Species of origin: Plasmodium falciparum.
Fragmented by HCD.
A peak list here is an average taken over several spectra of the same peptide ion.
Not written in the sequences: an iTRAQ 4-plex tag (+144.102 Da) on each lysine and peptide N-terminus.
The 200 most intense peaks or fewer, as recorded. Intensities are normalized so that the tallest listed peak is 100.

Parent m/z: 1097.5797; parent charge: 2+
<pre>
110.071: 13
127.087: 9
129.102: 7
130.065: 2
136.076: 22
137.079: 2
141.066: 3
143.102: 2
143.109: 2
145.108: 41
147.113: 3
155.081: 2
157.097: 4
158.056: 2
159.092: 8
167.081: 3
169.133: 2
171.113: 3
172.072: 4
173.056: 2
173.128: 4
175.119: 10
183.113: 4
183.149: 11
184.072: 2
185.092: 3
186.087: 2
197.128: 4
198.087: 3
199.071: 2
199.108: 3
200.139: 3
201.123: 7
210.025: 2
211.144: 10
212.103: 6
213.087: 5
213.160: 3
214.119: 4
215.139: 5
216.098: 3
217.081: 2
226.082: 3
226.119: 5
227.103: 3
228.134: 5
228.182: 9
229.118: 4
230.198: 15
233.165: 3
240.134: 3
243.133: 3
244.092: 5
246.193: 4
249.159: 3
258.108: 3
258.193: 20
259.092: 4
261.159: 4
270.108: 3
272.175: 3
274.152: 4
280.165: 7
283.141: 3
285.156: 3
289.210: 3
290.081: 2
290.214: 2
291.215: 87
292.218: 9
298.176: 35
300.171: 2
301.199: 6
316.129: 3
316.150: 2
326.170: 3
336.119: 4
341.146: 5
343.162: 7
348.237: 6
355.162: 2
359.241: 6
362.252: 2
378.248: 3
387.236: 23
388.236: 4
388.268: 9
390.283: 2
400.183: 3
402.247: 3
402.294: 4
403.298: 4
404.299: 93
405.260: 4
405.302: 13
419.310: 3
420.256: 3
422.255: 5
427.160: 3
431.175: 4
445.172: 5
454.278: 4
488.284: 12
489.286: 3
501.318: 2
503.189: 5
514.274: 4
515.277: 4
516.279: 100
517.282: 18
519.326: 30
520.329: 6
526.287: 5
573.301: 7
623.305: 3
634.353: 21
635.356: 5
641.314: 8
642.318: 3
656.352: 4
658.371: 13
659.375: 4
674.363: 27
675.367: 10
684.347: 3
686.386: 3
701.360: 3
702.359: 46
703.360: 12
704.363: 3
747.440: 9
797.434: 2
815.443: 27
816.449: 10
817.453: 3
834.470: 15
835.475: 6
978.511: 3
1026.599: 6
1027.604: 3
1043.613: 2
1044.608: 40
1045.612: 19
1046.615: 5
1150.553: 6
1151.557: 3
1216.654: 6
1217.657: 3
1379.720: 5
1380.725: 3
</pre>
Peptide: IEEWLYGDPLSIDDLK
ID confidence: 99%
Lower-ranked matches: -
Mods: only the fixed ones
Elemental formula: C96[13C]6H156N20[15N]2O31
Explained intensity: 75%
Residues whose order the peaks leave open: G7-D8, P9-L10
Annotated peaks:
y1	291.22
y2	404.30
y3	519.33
y4	634.35
y5	747.44
y6	834.47
y8	1044.61
y10	1216.65
y11	1379.72
b1	258.19
b2	387.24
b3	516.28
b4	702.36
b5	815.44
b6	978.51
b8	1150.55
y3-H2O	501.32
y8-H2O	1026.60
b4-H2O	684.35
b5-H2O	797.43
a1	230.20
a2	359.24
a3	488.28
a4	674.36
internal GD	173.06
internal LS-CO	173.13
internal LS-H2O	183.11
internal PL-CO	183.15
internal DP-CO	185.09
internal LS	201.12
internal PL	211.14
internal DP	213.09
internal ID	229.12
internal EE	259.09
internal GDP	270.11
internal WL-CO	272.18
internal PLS-H2O	280.17
internal PLS	298.18
internal WL	300.17
internal EW	316.13
internal SID	316.15
internal DPL	326.17
internal YGD	336.12
internal EEW-H2O	427.16
internal SIDD	431.18
internal EEW	445.17
internal PLSID	526.29
internal PLSIDD	641.31
imm Y	136.08
imm W	159.09
whole tag	145.11
imm Y isotope	137.08
y1 isotope	292.22
b2 isotope	388.24
y2 isotope	405.30
a3 isotope	489.29
b3 isotope	517.28
y3 isotope	520.33
y4 isotope	635.36
internal PLSIDD isotope	642.32
a4 isotope	675.37
b4 isotope	703.36
b4 2nd isotope	704.36
b5 isotope	816.45
b5 2nd isotope	817.45
y6 isotope	835.48
y8-H2O isotope	1027.60
y8 isotope	1045.61
y8 2nd isotope	1046.62
b8 isotope	1151.56
y10 isotope	1217.66
y11 isotope	1380.73